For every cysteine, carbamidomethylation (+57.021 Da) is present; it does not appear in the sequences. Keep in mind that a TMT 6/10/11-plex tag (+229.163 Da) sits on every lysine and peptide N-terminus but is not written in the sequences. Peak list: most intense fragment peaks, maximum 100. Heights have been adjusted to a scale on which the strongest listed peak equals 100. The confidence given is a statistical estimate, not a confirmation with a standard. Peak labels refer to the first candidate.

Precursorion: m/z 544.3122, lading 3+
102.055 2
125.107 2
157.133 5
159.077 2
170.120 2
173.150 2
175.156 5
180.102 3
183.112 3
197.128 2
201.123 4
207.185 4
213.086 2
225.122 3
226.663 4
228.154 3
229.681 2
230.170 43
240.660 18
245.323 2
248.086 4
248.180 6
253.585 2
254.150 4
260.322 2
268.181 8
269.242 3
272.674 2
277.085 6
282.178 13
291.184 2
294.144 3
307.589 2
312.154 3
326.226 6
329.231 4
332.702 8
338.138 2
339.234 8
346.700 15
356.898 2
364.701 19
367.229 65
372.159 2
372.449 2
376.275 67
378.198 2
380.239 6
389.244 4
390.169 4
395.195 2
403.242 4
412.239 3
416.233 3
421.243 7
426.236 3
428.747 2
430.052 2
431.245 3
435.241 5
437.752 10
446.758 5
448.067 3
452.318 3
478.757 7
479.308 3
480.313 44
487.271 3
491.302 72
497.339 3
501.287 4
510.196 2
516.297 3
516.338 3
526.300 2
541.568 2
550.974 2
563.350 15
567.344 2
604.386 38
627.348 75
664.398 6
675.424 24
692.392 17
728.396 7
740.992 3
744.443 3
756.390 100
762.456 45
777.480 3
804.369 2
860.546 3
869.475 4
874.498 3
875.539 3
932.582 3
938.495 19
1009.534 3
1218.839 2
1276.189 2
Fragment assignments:
376.275,y1
491.302,y2
604.386,y3
675.424,y4
762.456,y5
875.539,y6
367.229,b1
480.313,b2
240.660,b2++
627.348,b3
756.390,b4
869.475,b5
435.241,b5++
478.757,b6++
744.443,y5-H2O
563.350,b3-CH4SO
692.392,b4-CH4SO
426.236,b5-H2O++
938.495,b6-H2O
1009.534,b7-H2O
339.234,a1
452.318,a2
728.396,a4
159.077,SA internal
183.112,LS-H2O internal
201.123,LS internal
277.085,M[Oxidation]E internal
372.159,LM[Oxidation]E-H2O internal
390.169,LM[Oxidation]E internal
102.055,imm E
230.170,intact tag
Best candidate: HLM[Oxidation]ELSALDK (confidence 0.99)
Modifications: oxidation on M3
Chemical formula: C66[13C]8H125N15[15N]2O21S
Monoisotopic mass: 1629.9166 Da
Explained intensity: 73%
Bond coverage: 9 of 9
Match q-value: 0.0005
Protein match: ATP-dependent DNA/RNA helicase DHX36 (Dhx36, Q8VHK9)
Position in protein: 666-675
Stretches of unproven order: none

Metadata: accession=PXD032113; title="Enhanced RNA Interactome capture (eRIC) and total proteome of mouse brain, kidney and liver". Organism(s): Mus musculus. Ex vivo enhanced RNA interactome capture (eRIC) was used to define the RNA-bound proteomes of mouse brain, kidney and liver, comparing UV-crosslinked organ cryosections with non-crosslinked controls and with the total proteome input. Recorded for this sample: strain: C57BL/6J; genotype: wild type. Proteolysis: trypsin. The mass spectrometer used for acquisition was Orbitrap Fusion Lumos.